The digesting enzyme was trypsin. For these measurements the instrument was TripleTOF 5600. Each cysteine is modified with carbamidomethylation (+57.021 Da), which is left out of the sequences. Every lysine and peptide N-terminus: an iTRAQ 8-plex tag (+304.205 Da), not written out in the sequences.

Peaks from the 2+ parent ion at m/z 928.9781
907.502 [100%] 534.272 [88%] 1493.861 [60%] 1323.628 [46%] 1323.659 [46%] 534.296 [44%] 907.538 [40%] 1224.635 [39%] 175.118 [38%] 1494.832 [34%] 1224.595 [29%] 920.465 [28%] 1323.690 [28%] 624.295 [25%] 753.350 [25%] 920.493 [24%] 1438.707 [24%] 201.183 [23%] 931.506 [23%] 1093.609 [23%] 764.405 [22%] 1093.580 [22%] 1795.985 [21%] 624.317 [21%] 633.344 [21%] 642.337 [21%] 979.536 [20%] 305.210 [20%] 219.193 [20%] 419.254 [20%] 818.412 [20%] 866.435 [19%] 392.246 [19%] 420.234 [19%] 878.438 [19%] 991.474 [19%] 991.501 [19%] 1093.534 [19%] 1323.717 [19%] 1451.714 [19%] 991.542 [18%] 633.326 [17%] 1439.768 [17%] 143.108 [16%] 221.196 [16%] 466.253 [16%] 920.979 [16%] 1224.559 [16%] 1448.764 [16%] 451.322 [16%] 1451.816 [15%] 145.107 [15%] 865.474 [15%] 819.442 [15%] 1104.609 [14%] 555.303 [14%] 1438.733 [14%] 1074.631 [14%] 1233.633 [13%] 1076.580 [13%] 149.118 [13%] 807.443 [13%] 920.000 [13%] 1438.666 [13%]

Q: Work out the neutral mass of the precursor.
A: 1855.942 Da. Working: subtract the proton mass 1.00728 from the m/z, then multiply by 2.

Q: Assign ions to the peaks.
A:
175.118  y1 +R
624.317  y6
753.350  y7 +E
866.435  y8 +L
979.536  y9 +L
1093.580  y10 +N
1224.595  y11 +M
1323.659  y12 +V
1438.707  y13 +D
419.254  b1 +N
534.272  b2 +D
633.344  b3 +V
764.405  b4 +M
878.438  b5 +N
991.501  b6 +L
1104.609  b7 +L
1233.633  b8 +E
1448.764  b11 +SAG
920.465  parent-17^2+
305.210  whole tag

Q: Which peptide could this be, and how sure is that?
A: NDVMNLLESAGFSR
ID confidence: 0.99

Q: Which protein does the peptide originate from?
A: Structural maintenance of chromosomes protein (SMC3, A0ABI7W0R9), residues 119 to 132.